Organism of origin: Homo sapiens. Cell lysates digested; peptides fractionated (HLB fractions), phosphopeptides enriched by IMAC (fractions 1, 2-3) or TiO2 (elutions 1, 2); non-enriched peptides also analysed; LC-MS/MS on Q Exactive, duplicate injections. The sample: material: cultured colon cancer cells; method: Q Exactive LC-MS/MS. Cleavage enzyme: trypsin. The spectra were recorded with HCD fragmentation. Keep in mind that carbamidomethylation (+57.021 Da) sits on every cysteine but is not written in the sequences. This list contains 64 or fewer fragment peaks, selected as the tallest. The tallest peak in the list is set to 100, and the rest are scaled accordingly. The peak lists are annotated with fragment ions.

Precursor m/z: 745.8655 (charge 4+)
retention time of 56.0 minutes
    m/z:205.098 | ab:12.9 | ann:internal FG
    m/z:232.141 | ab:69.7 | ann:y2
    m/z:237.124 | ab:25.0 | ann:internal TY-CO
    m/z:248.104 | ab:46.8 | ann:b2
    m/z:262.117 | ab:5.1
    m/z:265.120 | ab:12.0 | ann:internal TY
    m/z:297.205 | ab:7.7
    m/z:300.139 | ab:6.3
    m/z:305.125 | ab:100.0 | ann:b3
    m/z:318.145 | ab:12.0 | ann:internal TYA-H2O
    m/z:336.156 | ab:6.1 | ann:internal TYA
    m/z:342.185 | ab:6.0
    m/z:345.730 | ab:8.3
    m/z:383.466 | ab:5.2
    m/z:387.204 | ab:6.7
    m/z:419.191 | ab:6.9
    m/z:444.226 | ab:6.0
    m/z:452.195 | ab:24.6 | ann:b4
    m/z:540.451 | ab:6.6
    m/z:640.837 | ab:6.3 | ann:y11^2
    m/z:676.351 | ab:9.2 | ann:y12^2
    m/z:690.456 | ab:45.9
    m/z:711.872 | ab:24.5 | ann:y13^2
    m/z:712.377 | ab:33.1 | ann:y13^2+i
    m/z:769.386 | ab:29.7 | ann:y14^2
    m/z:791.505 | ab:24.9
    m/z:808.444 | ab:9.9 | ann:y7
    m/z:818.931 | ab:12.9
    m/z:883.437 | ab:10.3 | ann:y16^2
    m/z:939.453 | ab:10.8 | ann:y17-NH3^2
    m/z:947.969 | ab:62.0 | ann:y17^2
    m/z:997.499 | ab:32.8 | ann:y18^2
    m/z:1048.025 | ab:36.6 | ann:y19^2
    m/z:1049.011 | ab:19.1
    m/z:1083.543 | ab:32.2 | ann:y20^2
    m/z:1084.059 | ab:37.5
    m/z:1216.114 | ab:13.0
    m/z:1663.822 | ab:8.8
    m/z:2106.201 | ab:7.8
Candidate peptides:
1) (carb)-GFGFVTYATVEEVDAAMNARPHKVDGR (confidence 99%)
Modifications: carbamylation on the N-terminus
Elemental formula: C130H198N38O41S
Calculated mass: 2979.4297 Da
Precursor error: +1.1 ppm
Backbone bonds with an ion: 14 of 26
Precursor neutral mass: 2979.433 Da